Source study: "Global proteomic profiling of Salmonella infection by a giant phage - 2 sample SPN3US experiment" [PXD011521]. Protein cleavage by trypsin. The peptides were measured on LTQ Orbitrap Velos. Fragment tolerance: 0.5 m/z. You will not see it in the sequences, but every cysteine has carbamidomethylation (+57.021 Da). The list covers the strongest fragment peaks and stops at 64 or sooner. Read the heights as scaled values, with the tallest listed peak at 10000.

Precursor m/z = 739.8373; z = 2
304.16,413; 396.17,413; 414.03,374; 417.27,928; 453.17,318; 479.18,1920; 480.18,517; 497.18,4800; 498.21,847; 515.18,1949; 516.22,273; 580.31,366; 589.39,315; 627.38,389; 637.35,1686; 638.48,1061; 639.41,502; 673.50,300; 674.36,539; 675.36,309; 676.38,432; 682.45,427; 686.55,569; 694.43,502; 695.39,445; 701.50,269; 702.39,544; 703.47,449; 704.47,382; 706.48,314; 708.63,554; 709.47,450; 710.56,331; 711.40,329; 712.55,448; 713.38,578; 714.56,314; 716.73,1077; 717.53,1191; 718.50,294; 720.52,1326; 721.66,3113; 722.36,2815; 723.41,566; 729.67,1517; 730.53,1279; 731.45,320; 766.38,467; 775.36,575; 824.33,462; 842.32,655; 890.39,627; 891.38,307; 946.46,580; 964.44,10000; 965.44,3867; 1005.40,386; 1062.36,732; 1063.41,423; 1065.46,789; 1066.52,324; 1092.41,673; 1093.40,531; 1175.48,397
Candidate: [Gln->pyro-Glu]-QNSTTPTEGYIER
How sure: 99%
Modifications: cyclisation to pyroglutamate on the N-terminus; Calculated monoisotopic mass: 1477.6685 Da; Mass error: -5.7 ppm
Marked peaks: 304.16 = y2 | 396.17 = b4-18 | 417.27 = y3 | 497.18 = b5-18 | 515.18 = b5 | 516.22 = b5 13C | 580.31 = y4 | 637.35 = y5 | 713.38 = b7 | 714.56 = b7 13C | 766.38 = y6 | 824.33 = b8-18 | 842.32 = b8 | 946.46 = y8-18 | 964.44 = y8 | 965.44 = y8 13C | 1062.36 = b10 | 1063.41 = b10 13C | 1065.46 = y9 | 1066.52 = y9 13C | 1175.48 = b11